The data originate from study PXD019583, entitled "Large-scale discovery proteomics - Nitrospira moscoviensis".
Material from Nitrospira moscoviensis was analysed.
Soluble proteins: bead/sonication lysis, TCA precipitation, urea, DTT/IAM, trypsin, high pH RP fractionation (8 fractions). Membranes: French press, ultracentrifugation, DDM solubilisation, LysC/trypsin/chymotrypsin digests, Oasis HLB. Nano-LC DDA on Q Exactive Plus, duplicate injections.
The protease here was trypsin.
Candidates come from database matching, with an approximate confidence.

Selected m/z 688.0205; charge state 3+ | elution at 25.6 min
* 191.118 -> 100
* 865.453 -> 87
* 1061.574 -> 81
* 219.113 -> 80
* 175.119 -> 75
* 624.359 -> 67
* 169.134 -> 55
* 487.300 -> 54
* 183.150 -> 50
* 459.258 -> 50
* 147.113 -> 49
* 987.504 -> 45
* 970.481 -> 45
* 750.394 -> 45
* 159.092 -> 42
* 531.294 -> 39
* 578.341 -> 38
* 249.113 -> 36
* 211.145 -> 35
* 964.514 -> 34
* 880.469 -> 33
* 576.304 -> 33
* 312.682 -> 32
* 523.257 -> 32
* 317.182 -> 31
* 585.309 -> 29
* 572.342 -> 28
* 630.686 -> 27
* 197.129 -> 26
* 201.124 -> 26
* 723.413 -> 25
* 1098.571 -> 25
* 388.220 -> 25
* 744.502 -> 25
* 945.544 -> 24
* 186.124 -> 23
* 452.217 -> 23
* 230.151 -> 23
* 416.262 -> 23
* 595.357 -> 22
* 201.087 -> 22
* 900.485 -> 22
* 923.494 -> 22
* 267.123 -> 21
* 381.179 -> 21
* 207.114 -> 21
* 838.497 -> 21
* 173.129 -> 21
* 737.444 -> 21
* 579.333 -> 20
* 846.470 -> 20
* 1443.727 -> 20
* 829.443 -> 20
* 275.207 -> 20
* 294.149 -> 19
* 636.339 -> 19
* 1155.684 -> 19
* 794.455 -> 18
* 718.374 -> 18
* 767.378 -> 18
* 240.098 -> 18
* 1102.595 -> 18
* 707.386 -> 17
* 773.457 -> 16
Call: FALFRDYGKAEQLAASM(+15.99)K
Confidence: 0.99
Alternative assignments: none
Modifications: oxidation on M17
Molecular formula: C93H144N24O27S
Monoisotopic mass: 2061.0353 Da
Precursor error: +2.1 ppm
Bond coverage: 11 of 17
Organism: Nitrospira moscoviensis
Peak annotations: 147.11 [y1 +K], 294.15 [y2 +M(+15.99)], 381.18 [y3 +S], 452.22 [y4 +A], 523.26 [y5 +A], 636.34 [y6 +L], 219.11 [b2 +FA], 750.39 [b6], 970.48 [b8 +YG], 1098.57 [b9 +K], 585.31 [b10 2+ +A], 230.15 [y2-CH4SO], 317.18 [y3-CH4SO], 388.22 [y4-CH4SO], 459.26 [y5-CH4SO], 572.34 [y6-CH4SO], 829.44 [y8-CH4SO], 576.30 [b10-H2O 2+], 191.12 [a2]